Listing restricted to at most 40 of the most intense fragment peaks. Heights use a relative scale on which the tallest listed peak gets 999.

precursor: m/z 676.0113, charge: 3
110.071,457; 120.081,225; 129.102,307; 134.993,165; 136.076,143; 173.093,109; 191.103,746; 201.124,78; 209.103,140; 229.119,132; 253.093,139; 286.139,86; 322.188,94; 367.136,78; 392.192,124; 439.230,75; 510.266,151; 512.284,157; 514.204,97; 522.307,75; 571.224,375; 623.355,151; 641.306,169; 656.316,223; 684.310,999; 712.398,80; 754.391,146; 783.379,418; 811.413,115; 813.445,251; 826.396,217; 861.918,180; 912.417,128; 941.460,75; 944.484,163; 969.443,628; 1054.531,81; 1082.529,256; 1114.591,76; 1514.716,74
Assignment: HDNFGIVEGLMTTVHAITA (probable)
Elemental formula: C89H140N24O28S; Precursor error: +6.5 ppm; Bond coverage: 15 of 18; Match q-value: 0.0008; Protein match: Glyceraldehyde-3-phosphate dehydrogenase (GAPDH, P04406); Location: 165-183
Ion assignments:
110.071  immonium H
120.081  immonium F
173.093  y(2)-H2O
191.103  y(2)
201.124  TV internal
209.103  HA internal
229.119  VE internal
253.093  b(2)
286.139  VEG internal
322.188  HAI internal
367.136  b(3)
392.192  b(7)^2+
439.230  TTVH internal
512.284  y(5)
514.204  b(4)
571.224  b(5)
656.316  a(6)
684.310  b(6)
712.398  y(7)
783.379  b(7)
813.445  y(8)
826.396  b(15)^2+
861.918  b(16)^2+
912.417  b(8)
944.484  y(9)
969.443  b(9)
1054.531  a(10)
1082.529  b(10)
1114.591  y(11)
1514.716  b(14)

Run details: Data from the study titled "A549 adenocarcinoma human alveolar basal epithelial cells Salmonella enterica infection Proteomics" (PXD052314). The study covers Escherichia coli and Homo sapiens. Protease: none. MS/MS on Orbitrap Exploris 480, fragmentation by HCD.